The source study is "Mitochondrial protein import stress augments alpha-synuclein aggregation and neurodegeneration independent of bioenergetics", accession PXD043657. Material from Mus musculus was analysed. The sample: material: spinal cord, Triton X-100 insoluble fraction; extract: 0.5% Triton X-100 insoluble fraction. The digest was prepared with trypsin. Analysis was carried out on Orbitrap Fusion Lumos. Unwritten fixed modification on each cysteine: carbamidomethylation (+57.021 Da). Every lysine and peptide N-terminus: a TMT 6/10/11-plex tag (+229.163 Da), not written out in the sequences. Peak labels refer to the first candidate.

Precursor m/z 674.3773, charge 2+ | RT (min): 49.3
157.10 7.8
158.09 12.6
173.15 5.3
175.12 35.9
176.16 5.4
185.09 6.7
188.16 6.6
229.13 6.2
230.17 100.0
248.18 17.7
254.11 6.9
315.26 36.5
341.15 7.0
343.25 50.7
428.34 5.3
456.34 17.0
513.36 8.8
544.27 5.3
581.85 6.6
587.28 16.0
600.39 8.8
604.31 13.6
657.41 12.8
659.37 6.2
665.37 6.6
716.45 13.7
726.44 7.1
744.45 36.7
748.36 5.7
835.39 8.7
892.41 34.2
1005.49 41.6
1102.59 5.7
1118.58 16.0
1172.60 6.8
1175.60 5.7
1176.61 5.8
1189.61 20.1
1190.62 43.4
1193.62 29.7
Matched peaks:
- internal SP-CO, 157.10
- y(1)-NH3, 158.09
- y(1), 175.12
- internal SP, 185.09
- y(2)-NH3, 229.13
- whole tag, 230.17
- a(1), 315.26
- b(1), 343.25
- a(2), 428.34
- b(2), 456.34
- b(3), 513.36
- y(6)-NH3, 587.28
- b(4), 600.39
- y(6), 604.31
- b(5), 657.41
- p-H2O^2, 665.37
- a(6), 716.45
- b(6)-H2O, 726.44
- b(6), 744.45
- y(8), 748.36
- y(9), 835.39
- y(10), 892.41
- y(11), 1005.49
- b(10), 1102.59
Candidates:
* LLGSGSPSSSAR (secure, 99%)
Mods: only the fixed ones
Error: +3.2 ppm
Explained intensity: 72%
Bond coverage: 8 of 11
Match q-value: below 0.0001
Species: Mus musculus
Precursor neutral mass: 1346.740 Da